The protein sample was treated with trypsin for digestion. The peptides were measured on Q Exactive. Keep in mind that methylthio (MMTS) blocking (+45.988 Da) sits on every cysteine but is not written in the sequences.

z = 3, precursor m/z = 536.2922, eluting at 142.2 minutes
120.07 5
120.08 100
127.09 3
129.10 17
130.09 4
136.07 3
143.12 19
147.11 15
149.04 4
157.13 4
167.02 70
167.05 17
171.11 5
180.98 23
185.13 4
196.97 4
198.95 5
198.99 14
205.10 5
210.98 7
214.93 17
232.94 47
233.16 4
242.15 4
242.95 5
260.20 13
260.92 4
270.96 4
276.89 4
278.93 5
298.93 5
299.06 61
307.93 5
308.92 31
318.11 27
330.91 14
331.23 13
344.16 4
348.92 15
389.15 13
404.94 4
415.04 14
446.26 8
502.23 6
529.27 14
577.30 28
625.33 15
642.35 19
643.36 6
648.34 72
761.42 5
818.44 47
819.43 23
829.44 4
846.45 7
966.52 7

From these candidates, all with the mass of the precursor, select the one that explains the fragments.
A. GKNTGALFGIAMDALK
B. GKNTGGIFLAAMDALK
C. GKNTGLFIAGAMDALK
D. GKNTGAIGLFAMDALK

Answer: A, GKNTGALFGIAMDALK.

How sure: 99%
Marked peaks: 120.08 immonium F; 129.10 y1-18; 130.09 y1-17; 147.11 y1; 242.15 internal GAL; 260.20 y2; 318.11 internal AMD; 331.23 y3; 344.16 internal NTGA; 389.15 internal AMDA; 446.26 y4; 529.27 b6; 577.30 y5; 625.33 b7-17; 642.35 b7; 648.34 y6; 761.42 y7; 818.44 y8; 846.45 b9